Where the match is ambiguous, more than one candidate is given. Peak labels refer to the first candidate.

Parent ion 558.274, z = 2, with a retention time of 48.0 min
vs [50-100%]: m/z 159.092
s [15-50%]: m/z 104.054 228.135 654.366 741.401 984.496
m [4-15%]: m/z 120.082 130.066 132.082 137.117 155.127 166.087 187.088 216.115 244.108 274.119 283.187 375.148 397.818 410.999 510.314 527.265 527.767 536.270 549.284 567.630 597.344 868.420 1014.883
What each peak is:
104.054 imm M
137.117 y1-18
155.127 y1
159.092 imm W
216.115 GW-28 internal
228.135 GGL internal
244.108 GW internal
274.119 WS internal
283.187 y3
375.148 b3
510.314 y6
597.344 y7
654.366 y8
741.401 y9
984.496 y11
Call: MGWSGSGGLGAK(+8.01) (prob. 99%)
Elemental formula: C41[13C]6H74N12[15N]2O15S
Calculated monoisotopic mass: 1114.5321 Da
Matched intensity: 76%
Bond coverage: 7 of 11
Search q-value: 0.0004
Protein: Calcium homeostasis endoplasmic reticulum protein (CHERP, Q8IWX8)
Protein positions: 852-863
Protein's organism: Homo sapiens
Observed mass: 1114.533 Da
Stretches of unproven order: G2-W3, G7-L9, G10-A11

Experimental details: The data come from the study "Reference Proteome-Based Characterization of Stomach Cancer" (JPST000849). Species sampled: Homo sapiens. Enzyme: trypsin. Instrument: Q Exactive (fragmentation by HCD).